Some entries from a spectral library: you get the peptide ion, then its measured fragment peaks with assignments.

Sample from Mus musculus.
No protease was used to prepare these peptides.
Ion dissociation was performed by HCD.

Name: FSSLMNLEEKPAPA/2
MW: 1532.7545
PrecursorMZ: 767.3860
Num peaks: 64
104.054 5 imm. M
110.072 5
120.081 40 imm. F
129.103 24
130.050 4
131.071 5
133.086 18
136.076 5
145.061 8
159.113 9
162.022 6
173.129 10 internal-SL-CO
177.113 4
179.049 18
184.074 11
187.108 100 y(2)
200.140 4 internal-NL-CO
201.124 11 internal-SL
207.113 12 a(2)
217.098 13 b(2)-H2O
220.010 6
228.135 9 internal-NL
229.119 5
231.044 6
233.060 7
235.108 12 b(2)
240.135 10 y(3)-H2O
243.134 6 internal-LE
246.091 7 internal-MN
258.146 9 y(3)
270.145 8 internal-SSL-H2O
286.119 11
288.156 5 internal-SSL
301.159 29
304.130 38 b(3)-H2O
308.092 24
313.159 12
322.140 7 b(3)
322.148 18
354.120 19
355.198 17 y(4)
356.136 12
357.178 5 internal-NLE
359.176 4 internal-LMN
389.219 7
407.230 6
417.214 9 b(4)-H2O
426.236 5 internal-EKPA
443.168 20
448.212 8
483.294 12 y(5)
486.221 6 internal-NLEE
537.268 5
555.279 6
612.337 9 y(6)
621.210 7
639.220 5
723.369 5 y(7)-H2O
741.379 15 y(7)
782.406 5
820.422 5
854.464 8 y(8)
968.507 15 y(9)
1099.548 10 y(10)
Probability: 0.99